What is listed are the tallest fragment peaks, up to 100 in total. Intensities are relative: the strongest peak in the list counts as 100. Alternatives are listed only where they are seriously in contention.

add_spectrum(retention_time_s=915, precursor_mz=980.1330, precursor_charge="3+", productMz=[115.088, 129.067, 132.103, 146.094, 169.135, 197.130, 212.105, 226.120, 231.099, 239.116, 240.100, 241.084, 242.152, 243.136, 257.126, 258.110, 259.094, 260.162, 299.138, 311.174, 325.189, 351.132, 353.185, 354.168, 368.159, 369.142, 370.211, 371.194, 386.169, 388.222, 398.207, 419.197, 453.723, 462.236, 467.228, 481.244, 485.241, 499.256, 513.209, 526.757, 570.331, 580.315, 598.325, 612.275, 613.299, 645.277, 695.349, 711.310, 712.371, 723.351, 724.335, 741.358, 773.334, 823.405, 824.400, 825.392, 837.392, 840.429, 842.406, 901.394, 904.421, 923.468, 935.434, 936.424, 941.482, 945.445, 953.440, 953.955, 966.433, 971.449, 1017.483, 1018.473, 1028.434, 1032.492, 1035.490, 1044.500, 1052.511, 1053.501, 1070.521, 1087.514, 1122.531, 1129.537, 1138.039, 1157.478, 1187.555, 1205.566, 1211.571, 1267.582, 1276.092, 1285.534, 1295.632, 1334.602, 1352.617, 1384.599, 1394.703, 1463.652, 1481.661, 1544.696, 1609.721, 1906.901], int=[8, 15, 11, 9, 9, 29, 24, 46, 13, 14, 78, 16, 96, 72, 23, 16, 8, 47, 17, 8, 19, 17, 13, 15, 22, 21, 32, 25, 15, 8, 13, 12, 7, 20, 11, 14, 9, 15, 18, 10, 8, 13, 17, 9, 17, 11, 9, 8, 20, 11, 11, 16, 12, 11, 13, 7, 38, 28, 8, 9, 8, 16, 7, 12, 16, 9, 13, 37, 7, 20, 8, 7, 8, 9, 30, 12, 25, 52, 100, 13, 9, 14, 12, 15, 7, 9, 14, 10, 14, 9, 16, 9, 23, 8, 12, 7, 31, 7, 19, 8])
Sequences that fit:
1. VPNSSLNQTEPQVSSSHNPTSTEEQQL (prob. 0.98)
Mods: none; Theoretical neutral mass: 2937.3588 Da; Error: +6.2 ppm; Intensity explained: 68%; Stretches of unproven order: V1-P2, P11-Q12, S14-N18, T20-E23
Fragment assignments:
  132.103 y1
  169.135 a2
  197.130 b2
  212.105 int(PN)
  226.120 int(PQ)
  231.099 int(TE)
  240.100 int(EQ-H2O)
  241.084 int(EE-H2O)
  242.152 y2-H2O
  243.136 y2-NH3
  257.126 int(QQ)
  258.110 int(EQ)
  259.094 int(EE)
  260.162 y2
  299.138 int(PNS)
  311.174 b3
  325.189 int(PQV)
  368.159 int(EQQ-H2O)
  370.211 y3-H2O
  371.194 y3-NH3
  386.169 int(EQQ)
  388.222 y3
  398.207 b4
  467.228 b5-H2O
  485.241 b5
  499.256 y4-H2O
  570.331 a6
  580.315 b6-H2O
  598.325 b6
  613.299 int(PNSSLN)
  645.277 int(PTSTEE)
  695.349 b7-NH3
  712.371 b7
  823.405 b8-NH3
  840.429 b8
  923.468 b9-H2O
  935.434 y8
  941.482 b9
  945.445 b18-NH3++
  953.955 b18++
  1032.492 y9
  1044.500 b20-NH3++
  1052.511 b10-H2O
  1053.501 b10-NH3
  1070.521 b10
  1087.514 b21-H2O++
  1138.039 b22-H2O++
  1211.571 b23++
  1267.582 b24-NH3++
  1276.092 b24++
  1295.632 b12
  1352.617 y12-H2O
  1394.703 b13
  1544.696 y14
  1906.901 b18

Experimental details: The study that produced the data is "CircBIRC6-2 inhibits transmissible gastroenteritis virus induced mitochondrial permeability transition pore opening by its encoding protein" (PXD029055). Sampled organism(s): Sus scrofa domesticus. Experimental condition: strain: IPEC-J2; material: cells; genotype: overexpression of Flag-BIRC6-236aa; treatment: TGEV infection; dose: 1 MOI; time: 12 h after infection. Protein cleavage by trypsin. Recorded with HCD fragmentation (instrument: Orbitrap Fusion Lumos).